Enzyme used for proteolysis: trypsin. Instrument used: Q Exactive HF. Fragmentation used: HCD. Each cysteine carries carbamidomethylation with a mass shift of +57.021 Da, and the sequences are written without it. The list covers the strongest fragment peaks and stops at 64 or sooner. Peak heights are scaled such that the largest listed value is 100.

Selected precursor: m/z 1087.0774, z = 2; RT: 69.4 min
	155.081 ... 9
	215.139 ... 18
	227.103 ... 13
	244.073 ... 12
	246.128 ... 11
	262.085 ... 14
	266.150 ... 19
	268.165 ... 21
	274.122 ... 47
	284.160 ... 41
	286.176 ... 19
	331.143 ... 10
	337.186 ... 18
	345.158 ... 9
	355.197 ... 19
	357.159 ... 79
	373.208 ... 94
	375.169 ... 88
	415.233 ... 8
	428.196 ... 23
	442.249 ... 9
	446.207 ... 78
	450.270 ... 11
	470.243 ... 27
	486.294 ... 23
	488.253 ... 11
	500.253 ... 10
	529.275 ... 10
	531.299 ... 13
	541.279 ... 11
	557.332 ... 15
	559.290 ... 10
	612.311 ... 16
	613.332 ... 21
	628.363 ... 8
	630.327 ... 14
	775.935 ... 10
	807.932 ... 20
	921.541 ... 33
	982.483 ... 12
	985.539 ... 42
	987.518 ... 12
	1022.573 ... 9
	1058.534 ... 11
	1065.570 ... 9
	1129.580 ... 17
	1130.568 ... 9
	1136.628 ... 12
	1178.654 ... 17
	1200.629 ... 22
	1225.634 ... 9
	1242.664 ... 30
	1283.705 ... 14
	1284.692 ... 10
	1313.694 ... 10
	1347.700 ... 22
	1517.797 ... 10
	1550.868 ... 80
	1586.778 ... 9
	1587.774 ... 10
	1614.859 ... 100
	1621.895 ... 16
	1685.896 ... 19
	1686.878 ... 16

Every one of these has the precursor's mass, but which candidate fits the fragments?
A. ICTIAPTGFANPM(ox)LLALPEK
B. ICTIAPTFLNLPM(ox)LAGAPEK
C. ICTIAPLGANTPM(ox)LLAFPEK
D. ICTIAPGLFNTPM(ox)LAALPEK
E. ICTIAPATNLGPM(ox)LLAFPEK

D, which is ICTIAPGLFNTPM(ox)LAALPEK. Ion types: b and y; matched: 11 for A, 9 for B, 10 for C, 15 for D and 9 for E.

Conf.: 0.99
Peak assignments: 1614.859 y15 | 373.208 y3 | 375.169 b3 | 1550.868 y15-CH4SO | 357.159 b3-H2O | 446.207 internal CTIA | 274.122 b2 | 985.539 y9 | 921.541 y9-CH4SO | 470.243 b4-H2O | 486.294 y4 | 1347.700 y12 | 1200.629 y11 | 268.165 internal PGL | 807.932 y15^2 | 355.197 y3-H2O | 1685.896 y16 | 286.176 internal TIA | 215.139 internal TI | 1621.895 y16-CH4SO | 557.332 y5 | 630.327 internal PGLFNT | 1283.705 y12-CH4SO | 262.085 internal CT | 227.103 internal PE | 531.299 a5 | 1136.628 y11-CH4SO | 244.073 internal CT-H2O | 246.128 a2 | 541.279 b5-H2O | 488.253 b4 | 500.253 internal PM(ox)LAA | 529.275 internal PGLFN | 1517.797 y14 | 559.290 b5 | 775.935 y15-CH4SO^2 | 155.081 internal PG | 415.233 internal PGLF | 628.363 y6